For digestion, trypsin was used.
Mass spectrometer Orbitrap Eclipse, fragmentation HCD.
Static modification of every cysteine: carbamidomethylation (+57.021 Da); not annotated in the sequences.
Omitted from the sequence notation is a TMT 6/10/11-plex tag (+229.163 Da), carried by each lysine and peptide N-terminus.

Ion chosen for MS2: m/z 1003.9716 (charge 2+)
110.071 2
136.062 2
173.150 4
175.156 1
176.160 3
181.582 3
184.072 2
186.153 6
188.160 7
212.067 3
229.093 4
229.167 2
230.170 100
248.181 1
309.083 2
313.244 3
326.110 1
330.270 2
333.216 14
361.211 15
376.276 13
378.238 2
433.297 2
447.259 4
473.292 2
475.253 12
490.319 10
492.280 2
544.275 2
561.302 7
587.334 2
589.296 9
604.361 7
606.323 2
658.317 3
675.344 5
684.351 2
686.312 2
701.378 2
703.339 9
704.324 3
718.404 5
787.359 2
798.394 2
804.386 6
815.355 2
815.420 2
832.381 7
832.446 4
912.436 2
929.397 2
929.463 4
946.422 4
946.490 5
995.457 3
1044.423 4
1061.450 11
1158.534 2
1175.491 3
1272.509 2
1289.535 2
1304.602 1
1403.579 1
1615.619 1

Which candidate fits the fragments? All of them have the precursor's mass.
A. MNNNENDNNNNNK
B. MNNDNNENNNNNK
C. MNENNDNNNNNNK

The peptide is MNNNENDNNNNNK (A). Matching b and y ions: 17 for A, 14 for B and 13 for C.

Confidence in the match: near certain
Labelled peaks: 230.170: cleaved tag, 361.211: b(1), 333.216: a(1), 376.276: y(1), 475.253: b(2), 1061.450: b(7), 490.319: y(2), 703.339: b(4), 589.296: b(3), 561.302: a(3), 832.381: b(5), 604.361: y(3), 804.386: a(5), 946.490: y(6), 675.344: a(4), 718.404: y(4), 447.259: a(2), 946.422: b(6), 832.446: y(5), 929.463: y(6)-NH3, 1044.423: b(7)-NH3, 229.093: int(NN), 995.457: precursor-NH3^2+, 1175.491: b(8), 701.378: y(4)-NH3, 587.334: y(3)-NH3, 1289.535: b(9), 473.292: y(2)-NH3, 686.312: b(4)-NH3, 1272.509: b(9)-NH3, 815.420: y(5)-NH3, 815.355: b(5)-NH3, 929.397: b(6)-NH3, 1158.534: y(8)-NH3, 1403.579: b(10), 1304.602: y(9)